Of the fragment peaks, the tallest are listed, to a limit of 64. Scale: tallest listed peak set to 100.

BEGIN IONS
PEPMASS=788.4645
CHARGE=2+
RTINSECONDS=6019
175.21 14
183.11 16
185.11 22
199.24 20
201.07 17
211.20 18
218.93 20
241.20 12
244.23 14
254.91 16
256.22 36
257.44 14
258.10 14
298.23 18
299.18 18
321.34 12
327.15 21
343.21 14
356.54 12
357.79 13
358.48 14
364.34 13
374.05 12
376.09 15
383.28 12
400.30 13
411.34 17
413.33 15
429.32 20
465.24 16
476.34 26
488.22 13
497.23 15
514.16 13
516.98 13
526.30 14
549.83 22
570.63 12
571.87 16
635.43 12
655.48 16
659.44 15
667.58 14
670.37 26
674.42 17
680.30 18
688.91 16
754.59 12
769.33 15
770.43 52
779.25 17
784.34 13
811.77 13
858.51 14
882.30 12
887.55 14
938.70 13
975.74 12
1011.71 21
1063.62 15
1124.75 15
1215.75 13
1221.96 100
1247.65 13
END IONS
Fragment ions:
ion	m/z
y1 +R	175.21
y3 +AP	343.21
y4 +G	400.30
y7 +IAA	655.48
y8 +V	754.59
y9++ +A	413.33
y11 +AD	1011.71
y12 +L	1124.75
y13 +P	1221.96
b3 +AAL	256.22
y4-NH3	383.28
b14-H2O	1215.75
What it could be:
  AALVPLADAVIAAGAPR | 0.99
PTMs: none | Calculated mass: 1574.9144 Da | Explained intensity: 25% | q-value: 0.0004 | Protein's organism: Deinococcus radiodurans | Stretches of unproven order: A1-L3, A7-D8, I11-A13, A15-P16

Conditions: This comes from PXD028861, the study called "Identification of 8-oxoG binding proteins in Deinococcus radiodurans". Taxon: Deinococcus radiodurans R1 = ATCC 13939 = DSM 20539. The sample: strain: R1 (ATCC 13939); material: whole-cell lysate; genotype: wild type; treatment: 8-oxoG-modified RNA bait; medium: TGY; time: harvested at OD600 0.8; extract: RNA affinity pull-down eluate. Enzymatic digestion was performed using trypsin. Fragment ions were generated by HCD. Fragment tolerance: 0.5 m/z.